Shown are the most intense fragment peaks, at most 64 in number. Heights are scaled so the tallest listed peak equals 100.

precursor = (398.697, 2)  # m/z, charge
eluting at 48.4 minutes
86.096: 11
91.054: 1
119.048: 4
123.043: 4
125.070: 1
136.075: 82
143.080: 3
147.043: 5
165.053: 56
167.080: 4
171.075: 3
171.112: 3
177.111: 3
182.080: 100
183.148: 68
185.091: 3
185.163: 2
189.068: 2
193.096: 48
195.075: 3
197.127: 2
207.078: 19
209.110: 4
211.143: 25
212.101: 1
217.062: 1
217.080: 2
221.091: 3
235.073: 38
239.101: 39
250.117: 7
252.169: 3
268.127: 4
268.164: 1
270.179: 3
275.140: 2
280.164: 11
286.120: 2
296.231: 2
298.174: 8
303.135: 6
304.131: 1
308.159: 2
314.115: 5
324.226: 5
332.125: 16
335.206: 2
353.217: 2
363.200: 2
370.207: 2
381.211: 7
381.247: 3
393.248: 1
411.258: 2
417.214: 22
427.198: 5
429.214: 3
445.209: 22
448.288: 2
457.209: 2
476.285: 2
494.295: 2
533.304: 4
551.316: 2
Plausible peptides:
1. M[+15.9949]SPILGY - confident, 99%
Chemical formula: C36H57N7O11S; Monoisotopic mass: 795.3837 Da; Share of listed intensity explained: 73%; Source protein: Glutathione S-transferase class-mu 26 kDa isozyme (P08515); Residues the ladder does not order: M1-S2
Fragment matches: 182.080 (y(1)), 239.101 (y(2)), 235.073 (b(2)), 332.125 (b(3)), 445.209 (b(4)), 221.091 (y(2)-H2O), 171.075 (b(2)-CH4SO), 217.062 (b(2)-H2O), 268.127 (b(3)-CH4SO), 314.115 (b(3)-H2O), 381.211 (b(4)-CH4SO), 427.198 (b(4)-H2O), 494.295 (b(5)-CH4SO), 551.316 (b(6)-CH4SO), 207.078 (a(2)), 304.131 (a(3)), 417.214 (a(4)), 167.080 (int(SP-H2O)), 171.112 (int(LG)), 183.148 (int(PI-CO)), 185.091 (int(SP)), 211.143 (int(PI)), 280.164 (int(SPI-H2O)), 298.174 (int(SPI)), 324.226 (int(PIL)), 381.247 (int(PILG)), 411.258 (int(SPIL)), 86.096 (imm. L/I), 136.075 (imm. Y)

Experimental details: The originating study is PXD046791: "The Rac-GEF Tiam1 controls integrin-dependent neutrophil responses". The biological source of the sample is Mus musculus. Sample conditions: material: neutrophils; treatment: fMLP; bait GST-Rac1-G15A; extract: GST-Rac1-G15A pull-down, high-pH reversed-phase fractions. Digestion enzyme: trypsin. The instrument was Orbitrap Fusion Lumos, and the fragmentation method was HCD.